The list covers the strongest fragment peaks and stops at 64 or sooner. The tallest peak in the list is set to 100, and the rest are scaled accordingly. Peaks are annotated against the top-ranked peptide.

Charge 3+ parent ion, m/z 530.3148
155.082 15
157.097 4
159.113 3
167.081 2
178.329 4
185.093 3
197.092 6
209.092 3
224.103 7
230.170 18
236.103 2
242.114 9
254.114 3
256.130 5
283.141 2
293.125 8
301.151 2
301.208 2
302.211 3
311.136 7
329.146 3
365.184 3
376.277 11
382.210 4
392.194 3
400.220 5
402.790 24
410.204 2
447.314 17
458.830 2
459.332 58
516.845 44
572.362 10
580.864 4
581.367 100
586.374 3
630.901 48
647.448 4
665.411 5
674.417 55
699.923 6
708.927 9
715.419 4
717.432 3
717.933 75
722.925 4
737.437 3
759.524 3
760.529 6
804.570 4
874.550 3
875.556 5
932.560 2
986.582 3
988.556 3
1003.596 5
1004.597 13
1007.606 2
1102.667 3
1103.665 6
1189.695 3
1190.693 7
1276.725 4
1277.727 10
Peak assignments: y1+ 376.277; y2+ 447.314; y3+ 804.570; y3++ 402.790; y4++ 459.332; y5++ 516.845; y6++ 581.367; y7++ 630.901; y8++ 674.417; y9++ 717.933; b2+ 155.082; b3+ 242.114; b4+ 329.146; y6-H2O++ 572.362; y8-H2O++ 665.411; y9-H2O++ 708.927; b3-H2O+ 224.103; b4-H2O+ 311.136; b5-H2O+ 410.204; a4+ 301.151; int. PS-CO 157.097; int. PS-H2O 167.081; int. PS 185.093; int. DIK[TMT6plex] 586.374; int. EDIK[TMT6plex] 715.419; cleaved tag 230.170
Shortlist:
1. GPSSVEDIK[TMT6plex]AK[TMT6plex] [confident]
Modifications: a TMT 6/10/11-plex tag on K9 and a TMT 6/10/11-plex tag on K11 | Molecular formula: C64[13C]8H123N15[15N]2O22 | Bond coverage: 9 of 10 | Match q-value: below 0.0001 | Source protein: Nucleophosmin (NPM1, P06748) | Location: 240-250 | Taxon: Homo sapiens | Order not fixed by the main ion series: G1-P2

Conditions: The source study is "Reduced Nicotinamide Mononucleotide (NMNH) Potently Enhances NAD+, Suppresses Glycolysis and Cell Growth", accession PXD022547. The origin of the sample is Homo sapiens. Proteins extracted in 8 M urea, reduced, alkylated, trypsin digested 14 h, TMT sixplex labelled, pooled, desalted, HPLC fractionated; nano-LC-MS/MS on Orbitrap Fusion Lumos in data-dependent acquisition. Sample conditions: material: cultured cells. Enzyme: trypsin. Tandem mass spectra were obtained on Orbitrap Fusion Lumos by means of HCD fragmentation.